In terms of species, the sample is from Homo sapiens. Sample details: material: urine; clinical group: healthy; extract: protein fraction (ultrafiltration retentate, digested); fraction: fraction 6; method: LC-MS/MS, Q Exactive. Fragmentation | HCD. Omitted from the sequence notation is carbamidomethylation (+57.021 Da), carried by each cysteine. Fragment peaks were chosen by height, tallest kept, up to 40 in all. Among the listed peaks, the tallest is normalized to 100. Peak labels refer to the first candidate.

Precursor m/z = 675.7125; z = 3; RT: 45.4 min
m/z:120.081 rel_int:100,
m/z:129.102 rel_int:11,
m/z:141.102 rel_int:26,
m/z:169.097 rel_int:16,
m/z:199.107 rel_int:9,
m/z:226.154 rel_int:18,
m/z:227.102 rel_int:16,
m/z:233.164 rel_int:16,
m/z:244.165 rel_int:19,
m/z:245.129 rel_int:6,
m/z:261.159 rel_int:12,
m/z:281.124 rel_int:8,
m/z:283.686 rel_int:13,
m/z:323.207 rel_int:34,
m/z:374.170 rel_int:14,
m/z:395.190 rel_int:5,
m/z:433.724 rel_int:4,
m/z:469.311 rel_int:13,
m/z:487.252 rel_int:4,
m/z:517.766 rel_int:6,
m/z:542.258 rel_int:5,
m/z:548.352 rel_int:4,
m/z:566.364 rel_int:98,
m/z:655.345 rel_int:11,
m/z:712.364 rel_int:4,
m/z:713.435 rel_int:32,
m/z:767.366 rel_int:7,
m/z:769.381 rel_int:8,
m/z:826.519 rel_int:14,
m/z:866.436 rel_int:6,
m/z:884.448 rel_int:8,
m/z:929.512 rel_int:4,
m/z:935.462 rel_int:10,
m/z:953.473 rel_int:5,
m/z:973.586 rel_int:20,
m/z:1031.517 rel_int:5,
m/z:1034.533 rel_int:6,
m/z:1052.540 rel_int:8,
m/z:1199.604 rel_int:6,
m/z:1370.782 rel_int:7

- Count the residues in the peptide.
  19 amino acid residues.

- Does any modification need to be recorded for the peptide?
  None.

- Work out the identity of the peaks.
  120.081 (immonium F); 566.364 (y5); 323.207 (internal-PPK); 713.435 (y6); 141.102 (a2); 973.586 (y8); 244.165 (y2); 226.154 (y2-H2O); 227.102 (internal-PE); 233.164 (internal-FL-CO); 169.097 (b2); 374.170 (internal-PEF); 826.519 (y7); 283.686 (y5^2); 469.311 (y4); 261.159 (internal-FL); 655.345 (b6); 129.102 (y1-H2O); 935.462 (b10-H2O); 199.107 (internal-PE-CO); 769.381 (b8); 1052.540 (b11); 1370.782 (y13); 1034.533 (b11-H2O); 866.436 (b9); 1199.604 (b12); 245.129 (internal-FP); 542.258 (b5); 395.190 (b4); 953.473 (b10); 712.364 (b7); 487.252 (internal-PEFL)

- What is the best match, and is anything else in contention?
  PAPEFLGGPSVFLFPPKPK (very high, 99%)

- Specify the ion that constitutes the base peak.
  What appears at m/z 120.081 is immonium F, namely the immonium ion of phenylalanine.

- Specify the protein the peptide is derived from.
  Immunoglobulin heavy constant gamma 4 (IGHG4, P01861), residues 110 to 128.